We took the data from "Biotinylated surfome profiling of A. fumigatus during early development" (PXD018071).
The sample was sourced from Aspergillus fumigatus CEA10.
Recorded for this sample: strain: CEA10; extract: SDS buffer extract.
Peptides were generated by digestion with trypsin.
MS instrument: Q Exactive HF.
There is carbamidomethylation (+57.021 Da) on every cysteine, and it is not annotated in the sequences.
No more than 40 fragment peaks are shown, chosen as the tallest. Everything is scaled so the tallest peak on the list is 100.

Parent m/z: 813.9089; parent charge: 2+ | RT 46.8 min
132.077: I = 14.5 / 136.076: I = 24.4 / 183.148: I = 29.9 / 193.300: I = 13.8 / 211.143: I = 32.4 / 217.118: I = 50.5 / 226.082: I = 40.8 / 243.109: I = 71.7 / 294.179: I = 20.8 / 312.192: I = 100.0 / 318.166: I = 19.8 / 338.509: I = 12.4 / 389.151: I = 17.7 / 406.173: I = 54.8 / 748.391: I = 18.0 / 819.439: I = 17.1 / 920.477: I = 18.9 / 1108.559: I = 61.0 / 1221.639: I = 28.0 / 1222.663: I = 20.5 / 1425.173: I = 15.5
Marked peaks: 748.391 (y7), 819.439 (y8 +A), 920.477 (y9 +T), 1108.559 (y11 +ST), 1221.639 (y12 +L), 243.109 (b2 +NQ), 406.173 (b3 +Y), 226.082 (b2-NH3), 389.151 (b3-NH3), 136.076 (imm. Y)
Suggested sequence: NQYLSTTASSQGLTR [90%]
Mods: none | Monoisotopic mass: 1625.8009 Da | Backbone bonds with an ion: 6 of 14 | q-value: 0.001 | Source protein: High-affinity copper transporter ctrC (ctrC, Q4WHY8) | Protein positions: 118-132 | Species: Aspergillus fumigatus | Order taken from the database: N1-Q2, S5-T6, S9-R15